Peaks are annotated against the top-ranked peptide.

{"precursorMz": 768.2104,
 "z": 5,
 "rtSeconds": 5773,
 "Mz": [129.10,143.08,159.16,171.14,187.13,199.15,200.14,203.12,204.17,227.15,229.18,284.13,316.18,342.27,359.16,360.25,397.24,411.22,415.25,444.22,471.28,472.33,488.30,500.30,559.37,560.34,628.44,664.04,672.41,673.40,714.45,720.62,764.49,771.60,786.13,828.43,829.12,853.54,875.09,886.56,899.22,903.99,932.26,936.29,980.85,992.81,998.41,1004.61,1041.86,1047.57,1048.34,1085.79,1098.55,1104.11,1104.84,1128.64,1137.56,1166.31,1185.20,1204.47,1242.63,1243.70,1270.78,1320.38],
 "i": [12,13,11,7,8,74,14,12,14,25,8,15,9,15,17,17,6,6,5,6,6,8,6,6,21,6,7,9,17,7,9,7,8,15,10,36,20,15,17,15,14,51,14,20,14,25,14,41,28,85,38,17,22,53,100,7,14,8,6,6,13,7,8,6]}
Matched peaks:
204.17 → y2 +GK
360.25 → y4 +GV
488.30 → y5 +Q
559.37 → y6 +A
672.41 → y7 +I
886.56 → y9 +DV
1242.63 → y12 +NIE
714.45 → y14++ +GK
828.43 → y16++ +LN
936.29 → y18++ +SE
992.81 → y19++ +I
980.85 → y27+++
1004.61 → y28+++ +A
1047.57 → y29+++ +E
1104.11 → y31+++ +GI
1166.31 → y33+++ +SV
1204.47 → y34+++ +D
227.15 → b2 +IL
342.27 → b3 +D
129.10 → y1-H2O
187.13 → y2-NH3
471.28 → y5-NH3
411.22 → b4-H2O
199.15 → a2
500.30 → a5
771.60 → y8 or y15++
903.99 → y25+++ or b25+++
560.34 → y6 13C
673.40 → y7 13C
Best hit: ILDSVGIEADDDRLNKVISELNGKNIEDVIAQGVGK
Conf.: 99%
Close rivals: -
Monoisotopic mass: 3836.0167 Da
Mass error: -0.3 ppm
Cleavages seen: 17 of 35
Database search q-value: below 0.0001
Taxon: Mus musculus

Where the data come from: Species of origin: Mus musculus. Sample details: strain: TX1072 female embryonic stem cell line or derived clone; material: embryonic stem cell nuclear extract; extract: anti-FLAG immunoprecipitation, on-bead digest. The peptides come from proteins digested with trypsin. Peptides were fragmented with HCD and the spectra were recorded on Orbitrap Fusion. Fragment masses are of low resolution, good to about 0.5 m/z.